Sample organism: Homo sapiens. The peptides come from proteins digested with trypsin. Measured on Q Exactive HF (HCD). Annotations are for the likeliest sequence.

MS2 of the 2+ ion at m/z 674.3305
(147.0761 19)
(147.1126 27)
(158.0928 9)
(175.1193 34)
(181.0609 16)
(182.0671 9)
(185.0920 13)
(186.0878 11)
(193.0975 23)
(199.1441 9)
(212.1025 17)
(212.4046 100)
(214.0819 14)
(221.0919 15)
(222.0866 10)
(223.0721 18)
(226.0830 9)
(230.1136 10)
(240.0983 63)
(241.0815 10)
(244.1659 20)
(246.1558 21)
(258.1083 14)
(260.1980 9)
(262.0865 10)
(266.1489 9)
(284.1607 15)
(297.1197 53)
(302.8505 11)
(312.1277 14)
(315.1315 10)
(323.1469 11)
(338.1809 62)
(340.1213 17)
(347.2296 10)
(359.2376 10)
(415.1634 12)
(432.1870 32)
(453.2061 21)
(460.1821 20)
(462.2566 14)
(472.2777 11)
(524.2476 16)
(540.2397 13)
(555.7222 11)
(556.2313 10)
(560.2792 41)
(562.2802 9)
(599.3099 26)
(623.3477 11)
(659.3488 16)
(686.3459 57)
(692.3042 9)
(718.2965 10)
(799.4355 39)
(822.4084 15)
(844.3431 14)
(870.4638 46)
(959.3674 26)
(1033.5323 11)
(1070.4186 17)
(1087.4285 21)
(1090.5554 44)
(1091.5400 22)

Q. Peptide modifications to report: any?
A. Nope.

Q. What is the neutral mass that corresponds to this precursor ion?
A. Applying (m/z − 1.00728) × 2 yields 1346.646 Da.

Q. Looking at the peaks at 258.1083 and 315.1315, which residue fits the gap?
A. That is a gap of 57.0232, so it matches glycine (G) (residue mass 57.0215).

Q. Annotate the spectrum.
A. y1 = 147.1126 | a2 = 230.1136 | b2-H2O = 240.0983 | b2-NH3 = 241.0815 | b2 = 258.1083 | y2 = 260.1980 | b3-H2O = 297.1197 | b3 = 315.1315 | int. LSH = 338.1809 | y3 = 347.2296 | int. LSHD = 453.2061 | b4-H2O = 460.1821 | y4 = 462.2566 | y5 = 599.3099 | y6 = 686.3459 | y7 = 799.4355 | y8 = 870.4638 | y9 = 1033.5323 | y10 = 1090.5554

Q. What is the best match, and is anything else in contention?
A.
1. EQGYALSHDSLK	0.99

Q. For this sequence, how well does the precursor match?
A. The theoretical m/z is 674.3306, which gives an error of -0.1 ppm.